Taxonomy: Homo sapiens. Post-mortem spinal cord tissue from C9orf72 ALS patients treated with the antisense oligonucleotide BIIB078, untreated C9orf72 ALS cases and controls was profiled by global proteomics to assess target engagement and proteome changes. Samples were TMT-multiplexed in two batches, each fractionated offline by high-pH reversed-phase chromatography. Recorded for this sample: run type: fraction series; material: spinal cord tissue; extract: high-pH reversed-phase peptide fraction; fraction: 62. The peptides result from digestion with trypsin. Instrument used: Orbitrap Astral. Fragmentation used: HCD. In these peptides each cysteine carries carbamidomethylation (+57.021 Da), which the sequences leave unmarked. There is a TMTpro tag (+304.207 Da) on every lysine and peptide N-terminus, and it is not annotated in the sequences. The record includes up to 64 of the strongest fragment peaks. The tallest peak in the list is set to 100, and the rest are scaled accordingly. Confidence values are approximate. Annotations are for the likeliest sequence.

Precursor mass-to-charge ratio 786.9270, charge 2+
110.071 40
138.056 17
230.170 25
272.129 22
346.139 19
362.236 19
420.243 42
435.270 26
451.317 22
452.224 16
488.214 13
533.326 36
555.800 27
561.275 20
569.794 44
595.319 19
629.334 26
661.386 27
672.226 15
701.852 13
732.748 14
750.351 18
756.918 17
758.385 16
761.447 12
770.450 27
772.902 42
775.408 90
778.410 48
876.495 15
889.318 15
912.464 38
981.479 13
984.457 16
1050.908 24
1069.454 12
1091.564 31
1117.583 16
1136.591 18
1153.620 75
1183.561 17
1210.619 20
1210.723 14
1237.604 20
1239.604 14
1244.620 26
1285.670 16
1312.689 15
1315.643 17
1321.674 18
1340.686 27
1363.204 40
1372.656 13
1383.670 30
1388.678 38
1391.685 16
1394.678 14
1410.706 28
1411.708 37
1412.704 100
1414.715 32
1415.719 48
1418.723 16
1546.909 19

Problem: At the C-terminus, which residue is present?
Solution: Residue: arginine (R).

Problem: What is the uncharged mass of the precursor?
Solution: 1571.839 Da, calculated as (m/z − 1.00728) × 2.

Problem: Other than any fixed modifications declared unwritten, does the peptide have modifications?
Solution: Negative.

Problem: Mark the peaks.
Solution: 435.270 -> y_3 +FIR | 775.408 -> y_6 +PNE | 912.464 -> y_7 +H | 1153.620 -> y_9 +LQ | 420.243 -> b_1 +D | 533.326 -> b_2 +L | 661.386 -> b_3 +Q | 569.794 -> b_7^2+ | 1285.670 -> b_8 +F | 758.385 -> y_6-NH3 | 1136.591 -> y_9-NH3 | 561.275 -> b_7-NH3^2+ | 778.410 -> precursor-NH3^2+ | 488.214 -> int. PNEF | 110.071 -> H immonium

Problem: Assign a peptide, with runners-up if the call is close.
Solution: DLQHPNEFIR (very high)

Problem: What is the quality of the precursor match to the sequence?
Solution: That is an error of +0.9 ppm, since the calculated m/z is 786.9263.

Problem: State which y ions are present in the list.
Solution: y3, y6, y7 and y9.

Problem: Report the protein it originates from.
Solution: Coatomer subunit beta (COPB1, P53618), residues 108 to 117.